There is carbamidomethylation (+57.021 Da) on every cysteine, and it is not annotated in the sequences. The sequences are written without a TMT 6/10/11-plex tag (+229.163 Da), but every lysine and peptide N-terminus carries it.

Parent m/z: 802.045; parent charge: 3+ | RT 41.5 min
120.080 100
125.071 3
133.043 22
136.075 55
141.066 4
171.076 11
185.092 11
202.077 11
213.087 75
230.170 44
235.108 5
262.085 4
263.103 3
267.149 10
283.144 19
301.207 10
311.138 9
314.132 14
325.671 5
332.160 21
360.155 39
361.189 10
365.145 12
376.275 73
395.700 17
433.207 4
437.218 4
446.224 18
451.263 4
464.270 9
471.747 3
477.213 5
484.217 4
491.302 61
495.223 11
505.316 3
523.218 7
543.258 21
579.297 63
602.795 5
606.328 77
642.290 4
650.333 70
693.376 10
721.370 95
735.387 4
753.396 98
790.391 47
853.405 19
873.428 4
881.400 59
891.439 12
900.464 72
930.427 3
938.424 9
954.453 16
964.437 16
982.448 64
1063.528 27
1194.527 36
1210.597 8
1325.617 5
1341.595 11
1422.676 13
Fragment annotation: 376.275 (y1 +K) | 491.302 (y2 +D) | 606.328 (y3 +D) | 753.396 (y4 +F) | 900.464 (y5 +F) | 1063.528 (y6 +Y) | 1210.597 (y7 +F) | 1325.617 (y8 +D) | 1422.676 (y9 +P) | 301.207 (b1 +A) | 464.270 (b2 +Y) | 579.297 (b3 +D) | 650.333 (b4 +A) | 721.370 (b5 +A) | 881.400 (b6 +C) | 982.448 (b7 +T) | 1194.527 (b9 +PD) | 1341.595 (b10 +F) | 735.387 (y4-H2O) | 964.437 (b7-H2O) | 693.376 (a5) | 853.405 (a6) | 954.453 (a7) | 185.092 (internal PD-CO) | 213.087 (internal PD) | 235.108 (internal DF-CO) | 262.085 (internal CT) | 263.103 (internal DF) | 283.144 (internal FY-CO) | 311.138 (internal FY) | 314.132 (internal TPD) | 360.155 (internal PDF) | 523.218 (internal PDFY) | 120.080 (F immonium) | 133.043 (C(cam) immonium) | 136.075 (Y immonium) | 230.170 (whole tag)
Ranked matches:
- AYDAACTPDFYFFDDK, 99%
Monoisotopic mass: 2403.1135 Da; Intensity explained: 83%; Backbone bonds with an ion: 15 of 15; Observed mass: 2403.113 Da

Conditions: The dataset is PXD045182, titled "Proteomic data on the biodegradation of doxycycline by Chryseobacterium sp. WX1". In terms of species, the sample is from Chryseobacterium sp. P567. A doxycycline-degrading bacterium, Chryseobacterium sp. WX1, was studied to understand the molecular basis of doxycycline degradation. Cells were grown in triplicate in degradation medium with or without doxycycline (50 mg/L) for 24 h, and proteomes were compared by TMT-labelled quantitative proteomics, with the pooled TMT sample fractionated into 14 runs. Experimental condition: strain: WX1; material: cells; time: 24 h; medium: doxycycline degradation medium. Proteolysis was carried out with trypsin. Measured on Orbitrap Exploris 480 (HCD).